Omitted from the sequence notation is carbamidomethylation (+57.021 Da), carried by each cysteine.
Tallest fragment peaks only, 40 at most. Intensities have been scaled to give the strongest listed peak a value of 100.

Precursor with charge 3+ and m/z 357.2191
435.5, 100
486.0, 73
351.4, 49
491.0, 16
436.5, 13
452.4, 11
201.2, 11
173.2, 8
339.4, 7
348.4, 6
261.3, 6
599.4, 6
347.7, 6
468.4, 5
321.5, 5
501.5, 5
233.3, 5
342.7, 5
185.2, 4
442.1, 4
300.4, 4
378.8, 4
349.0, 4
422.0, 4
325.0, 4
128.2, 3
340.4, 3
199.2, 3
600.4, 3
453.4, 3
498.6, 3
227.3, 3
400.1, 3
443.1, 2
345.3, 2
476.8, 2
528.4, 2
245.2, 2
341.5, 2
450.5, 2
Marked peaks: 173.2 is a2, 201.2 is b2, 351.4 is p-H2O^3+, 378.8 is y6^2+, 435.5 is y7^2+, 486.0 is y8^2+
Possible sequences:
* VTLDWAK[Label:13C(6)]PK[Label:13C(6)], 80%
Measured neutral mass: 1068.635 Da

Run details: Sample organism: Homo sapiens. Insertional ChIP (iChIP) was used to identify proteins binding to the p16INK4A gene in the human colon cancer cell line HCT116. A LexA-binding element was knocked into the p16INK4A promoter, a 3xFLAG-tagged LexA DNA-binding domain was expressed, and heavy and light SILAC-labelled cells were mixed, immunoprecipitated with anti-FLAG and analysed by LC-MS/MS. Sample details: strain: HCT116; material: cells; treatment: anti-FLAG immunoprecipitation (iChIP of p16INK4A locus). Protein digestion was performed with trypsin. Run on LTQ Orbitrap Velos, fragmented with CID. Fragment tolerance: 0.5 m/z.